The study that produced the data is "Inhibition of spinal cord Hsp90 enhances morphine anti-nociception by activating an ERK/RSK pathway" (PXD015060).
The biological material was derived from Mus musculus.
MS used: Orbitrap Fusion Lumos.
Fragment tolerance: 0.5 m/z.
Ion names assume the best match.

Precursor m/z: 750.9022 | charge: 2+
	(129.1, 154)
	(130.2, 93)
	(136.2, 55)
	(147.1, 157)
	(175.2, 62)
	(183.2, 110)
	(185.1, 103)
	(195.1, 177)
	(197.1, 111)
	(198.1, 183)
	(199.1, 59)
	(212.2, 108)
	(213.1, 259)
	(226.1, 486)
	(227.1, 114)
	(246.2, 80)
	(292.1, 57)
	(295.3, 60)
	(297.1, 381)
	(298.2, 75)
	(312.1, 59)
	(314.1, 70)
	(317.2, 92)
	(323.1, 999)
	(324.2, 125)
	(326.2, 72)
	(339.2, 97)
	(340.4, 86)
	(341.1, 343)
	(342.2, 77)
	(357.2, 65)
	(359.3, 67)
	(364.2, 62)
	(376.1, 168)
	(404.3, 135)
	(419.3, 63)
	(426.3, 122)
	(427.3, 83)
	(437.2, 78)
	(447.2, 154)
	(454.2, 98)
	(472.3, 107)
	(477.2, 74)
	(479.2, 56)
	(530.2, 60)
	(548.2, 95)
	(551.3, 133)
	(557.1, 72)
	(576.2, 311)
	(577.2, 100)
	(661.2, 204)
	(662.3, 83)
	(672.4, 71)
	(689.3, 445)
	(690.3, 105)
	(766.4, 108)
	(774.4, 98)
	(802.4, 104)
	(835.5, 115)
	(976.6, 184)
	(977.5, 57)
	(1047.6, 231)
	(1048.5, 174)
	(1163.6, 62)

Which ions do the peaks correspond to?
ion	m/z
y1-H2O	129.1
Imm-Y	136.2
y1	147.1
a2	185.1
b2-H2O	195.1
b2	213.1
y2	246.2
b3-H2O	323.1
b3	341.1
y3	359.3
b4-NH3	437.2
b4	454.2
y4	472.3
b5	551.3
y6	672.4
y7	835.5
y9	1047.6
y9 13C	1048.5

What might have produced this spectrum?
(-17.03)-QTQIPDYAELIVK (firm)

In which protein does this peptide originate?
Neurofibromin (Nf1, Q04690), residues 2723 to 2735.

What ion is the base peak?
For m/z 323.1, the assignment is b3-H2O: the first 3 residues (QTQ), charge 1+ after loss of water.

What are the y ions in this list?
y1, y2, y3, y4, y6, y7 and y9.